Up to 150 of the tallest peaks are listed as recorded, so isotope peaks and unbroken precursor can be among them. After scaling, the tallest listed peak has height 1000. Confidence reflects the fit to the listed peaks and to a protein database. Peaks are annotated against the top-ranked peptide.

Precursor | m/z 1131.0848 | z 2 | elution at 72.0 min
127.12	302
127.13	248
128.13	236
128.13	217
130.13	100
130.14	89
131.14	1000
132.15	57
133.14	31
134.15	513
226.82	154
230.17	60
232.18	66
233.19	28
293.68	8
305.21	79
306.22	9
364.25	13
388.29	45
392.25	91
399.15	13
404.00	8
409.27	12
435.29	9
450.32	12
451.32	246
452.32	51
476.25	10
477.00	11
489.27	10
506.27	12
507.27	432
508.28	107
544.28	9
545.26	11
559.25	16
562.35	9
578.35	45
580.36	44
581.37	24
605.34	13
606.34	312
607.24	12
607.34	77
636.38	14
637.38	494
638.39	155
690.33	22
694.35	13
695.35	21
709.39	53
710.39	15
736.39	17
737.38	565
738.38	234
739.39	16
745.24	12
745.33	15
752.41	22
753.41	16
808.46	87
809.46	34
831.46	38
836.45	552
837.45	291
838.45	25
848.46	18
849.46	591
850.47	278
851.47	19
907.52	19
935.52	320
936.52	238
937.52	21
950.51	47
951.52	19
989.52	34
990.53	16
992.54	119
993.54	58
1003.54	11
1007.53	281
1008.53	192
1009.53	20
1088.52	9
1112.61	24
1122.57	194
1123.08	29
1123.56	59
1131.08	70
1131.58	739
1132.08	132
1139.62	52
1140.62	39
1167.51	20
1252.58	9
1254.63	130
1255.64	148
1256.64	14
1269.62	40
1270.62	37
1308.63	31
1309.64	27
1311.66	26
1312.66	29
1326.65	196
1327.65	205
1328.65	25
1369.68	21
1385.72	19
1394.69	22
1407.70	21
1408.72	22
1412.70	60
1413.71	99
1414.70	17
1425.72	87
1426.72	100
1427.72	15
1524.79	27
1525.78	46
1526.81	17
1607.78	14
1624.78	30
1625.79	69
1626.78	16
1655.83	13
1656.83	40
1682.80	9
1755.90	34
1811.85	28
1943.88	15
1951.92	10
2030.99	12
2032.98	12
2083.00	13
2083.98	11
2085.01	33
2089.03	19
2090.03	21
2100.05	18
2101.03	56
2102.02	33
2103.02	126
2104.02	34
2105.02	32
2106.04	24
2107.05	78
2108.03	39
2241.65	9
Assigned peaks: {"131.14": "tag reporter", "849.46": "y5", "737.38": "b4", "836.45": "b5", "134.15": "tag reporter", "637.38": "y3", "507.27": "b2", "935.52": "b6", "606.34": "b3", "127.12": "tag reporter", "837.45": "b5 iso1", "1007.53": "y7", "850.47": "y5 iso1", "127.13": "tag reporter", "451.32": "y1", "936.52": "b6 iso1", "128.13": "tag reporter", "738.38": "b4 iso1", "128.13": "tag reporter", "1327.65": "y10 iso1", "1326.65": "y10", "1008.53": "y7 iso1", "638.39": "y3 iso1", "1255.64": "b9 iso1", "1254.63": "b9", "992.54": "b7", "508.28": "b2 iso1", "1426.72": "y11 iso1", "130.13": "tag reporter", "1413.71": "b11 iso1", "392.25": "b1", "130.14": "tag reporter", "808.46": "a5", "1425.72": "y11", "305.21": "cleaved tag", "607.34": "b3 iso1", "1131.08": "precursor^2", "1412.70": "b11", "993.54": "b7 iso1", "132.15": "tag reporter", "709.39": "a4", "1139.62": "b8", "452.32": "y1 iso1", "950.51": "y6", "1525.78": "y12 iso1", "578.35": "a3", "580.36": "y2", "1269.62": "y9", "1140.62": "b8 iso1", "831.46": "y5-H2O", "1270.62": "y9 iso1", "989.52": "y7-H2O", "809.46": "a5 iso1", "1308.63": "y10-H2O", "133.14": "tag reporter", "1624.78": "b13", "1312.66": "b10 iso1", "1309.64": "y10-H2O iso1", "1524.79": "y12", "1311.66": "b10", "1328.65": "y10 iso2", "838.45": "b5 iso2", "581.37": "y2 iso1", "752.41": "y4", "1394.69": "b11-H2O", "1407.70": "y11-H2O", "937.52": "b6 iso2", "1009.53": "y7 iso2", "851.47": "y5 iso2", "907.52": "a6", "951.52": "y6 iso1", "1414.70": "b11 iso2", "753.41": "y4 iso1", "990.53": "y7-H2O iso1", "739.39": "b4 iso2", "1427.72": "y11 iso2", "710.39": "a4 iso1", "1256.64": "b9 iso2", "364.25": "a1", "399.15": "internal PDGE", "1655.83": "y13", "489.27": "b2-H2O", "562.35": "y2-H2O", "306.22": "cleaved tag iso1"}
Call: (+304.21)-SDVMVVGFDGTPDGEK(+304.21)
Probability correct: 99%
Modifications: a TMTpro tag on the N-terminus and a TMTpro tag on K16
Elemental formula: C86[13C]14H159N19[15N]4O33S
Theoretical neutral mass: 2260.1542 Da
Precursor mass error: +0.4 ppm
Cleavages seen: 15 of 15
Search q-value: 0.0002

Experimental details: Digestion protease: trypsin. The measurements were made on Orbitrap Fusion Lumos.